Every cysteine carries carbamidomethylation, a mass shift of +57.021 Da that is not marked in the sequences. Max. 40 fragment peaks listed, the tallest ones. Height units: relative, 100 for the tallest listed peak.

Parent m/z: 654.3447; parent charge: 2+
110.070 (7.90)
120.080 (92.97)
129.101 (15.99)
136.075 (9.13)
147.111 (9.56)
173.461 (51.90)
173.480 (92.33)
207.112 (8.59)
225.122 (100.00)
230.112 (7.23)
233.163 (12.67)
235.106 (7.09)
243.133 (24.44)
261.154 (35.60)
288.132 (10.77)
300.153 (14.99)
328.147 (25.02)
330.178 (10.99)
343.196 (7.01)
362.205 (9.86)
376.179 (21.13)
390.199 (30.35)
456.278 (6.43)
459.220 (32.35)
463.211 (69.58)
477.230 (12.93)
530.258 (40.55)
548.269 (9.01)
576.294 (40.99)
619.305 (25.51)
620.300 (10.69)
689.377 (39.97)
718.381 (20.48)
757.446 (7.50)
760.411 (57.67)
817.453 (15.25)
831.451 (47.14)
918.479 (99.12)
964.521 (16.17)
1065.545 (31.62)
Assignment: [Acetyl]-SLFSAALLSDNK
Reliability: 99%
Modified residues: acetylation on the N-terminus
Bond coverage: 10 of 11
Protein match: Interferon-induced protein 44-like (H4Q32_000038, A0ABQ8LHH5)
Position in protein: 2-13
Organism: Labeo rohita
Precursor neutral mass: 1306.675 Da
Peak annotations:
110.070 (7.90) (none)
120.080 (92.97) (imm. F)
129.101 (15.99) (y1-H2O)
136.075 (9.13) (none)
147.111 (9.56) (y1)
173.461 (51.90) (none)
173.480 (92.33) (none)
207.112 (8.59) (internal-FS-CO)
225.122 (100.00) (b2-H2O)
230.112 (7.23) (internal-SAA)
233.163 (12.67) (none)
235.106 (7.09) (internal-FS)
243.133 (24.44) (b2)
261.154 (35.60) (y2)
288.132 (10.77) (none)
300.153 (14.99) (none)
328.147 (25.02) (none)
330.178 (10.99) (none)
343.196 (7.01) (internal-SAAL)
362.205 (9.86) (a3)
376.179 (21.13) (y3)
390.199 (30.35) (b3)
456.278 (6.43) (none)
459.220 (32.35) (b4-H2O)
463.211 (69.58) (y4)
477.230 (12.93) (b4)
530.258 (40.55) (b5-H2O)
548.269 (9.01) (b5)
576.294 (40.99) (y5)
619.305 (25.51) (b6)
620.300 (10.69) (none)
689.377 (39.97) (y6)
718.381 (20.48) (none)
757.446 (7.50) (none)
760.411 (57.67) (y7)
817.453 (15.25) (none)
831.451 (47.14) (y8)
918.479 (99.12) (y9)
964.521 (16.17) (none)
1065.545 (31.62) (y10)

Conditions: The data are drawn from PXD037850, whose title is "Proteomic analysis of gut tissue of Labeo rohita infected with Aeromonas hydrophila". Material from Labeo rohita was analysed. Conditions of this sample: material: intestine tissue; treatment: vehicle (PBS injection); time: 48 hours post infection. The protein sample was treated with trypsin for digestion. Setup: Orbitrap Fusion, HCD.